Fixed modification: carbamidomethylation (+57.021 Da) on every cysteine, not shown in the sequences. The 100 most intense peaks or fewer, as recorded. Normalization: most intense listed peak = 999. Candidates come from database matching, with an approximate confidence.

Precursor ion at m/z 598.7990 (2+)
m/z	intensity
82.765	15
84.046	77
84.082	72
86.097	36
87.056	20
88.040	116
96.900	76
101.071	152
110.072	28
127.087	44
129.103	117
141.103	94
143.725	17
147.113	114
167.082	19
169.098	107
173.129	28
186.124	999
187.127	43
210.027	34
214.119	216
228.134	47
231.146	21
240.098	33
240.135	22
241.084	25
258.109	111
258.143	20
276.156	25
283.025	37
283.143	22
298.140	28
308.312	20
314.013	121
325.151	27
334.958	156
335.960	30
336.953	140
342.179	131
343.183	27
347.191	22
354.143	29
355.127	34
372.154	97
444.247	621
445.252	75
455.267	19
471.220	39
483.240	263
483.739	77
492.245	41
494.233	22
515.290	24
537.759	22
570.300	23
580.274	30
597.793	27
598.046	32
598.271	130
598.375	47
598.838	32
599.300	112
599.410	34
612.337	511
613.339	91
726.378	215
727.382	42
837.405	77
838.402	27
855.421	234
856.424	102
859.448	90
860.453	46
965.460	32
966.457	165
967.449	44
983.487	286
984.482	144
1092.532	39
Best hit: NVQENPAPAEK
P(correct): 99%
Runners-up: none in contention
Mods: none
Chemical formula: C50H81N15O19
Calculated mass: 1195.5833 Da
Mass error: +0.1 ppm
Explained intensity: 77%
Source protein: Zinc phosphodiesterase ELAC protein 2 (Elac2, Q80Y81)
Location: 462-472
Observed mass: 1195.583 Da
Order taken from the database: N1-V2
Assigned peaks: 84.046 = Imm-E-H2O; 84.082 = Imm-K-NH3; 87.056 = a1+; 101.071 = Imm-Q; 129.103 = y1-H2O+; 141.103 = internal PA-CO; 147.113 = y1+; 169.098 = internal PA; 186.124 = a2+; 187.127 = a2+ isotope; 214.119 = b2+; 228.134 = internal VQ; 240.098 = internal QE-H2O; 240.135 = internal APA; 258.109 = internal QE; 258.143 = y5++; 276.156 = y2+; 283.143 = internal NPA; 298.140 = internal PAE; 325.151 = b3-NH3+; 342.179 = b3+; 343.183 = b3+ isotope; 347.191 = y3+; 354.143 = internal QEN-H2O; 372.154 = internal QEN; 444.247 = y4+; 445.252 = y4+ isotope; 471.220 = b4+; 483.240 = y9-H2O++; 483.739 = y9-H2O++ isotope; 492.245 = y9++; 515.290 = y5+; 612.337 = y6+; 613.339 = y6+ isotope; 726.378 = y7+; 727.382 = y7+ isotope; 837.405 = y8-H2O+; 838.402 = y8-H2O+ isotope; 855.421 = y8+; 856.424 = y8+ isotope; 965.460 = y9-H2O+; 966.457 = y9-NH3+; 983.487 = y9+; 984.482 = y9+ isotope

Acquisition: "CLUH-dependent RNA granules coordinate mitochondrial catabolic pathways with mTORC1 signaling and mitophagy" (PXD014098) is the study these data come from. The sample under study is from Mus musculus. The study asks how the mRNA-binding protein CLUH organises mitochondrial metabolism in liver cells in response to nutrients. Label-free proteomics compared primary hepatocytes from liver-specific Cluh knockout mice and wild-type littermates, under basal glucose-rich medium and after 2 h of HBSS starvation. Sample details: material: primary hepatocytes; genotype: liver-specific Cluh knockout. Protease used: trypsin. Instrument: Q Exactive, HCD.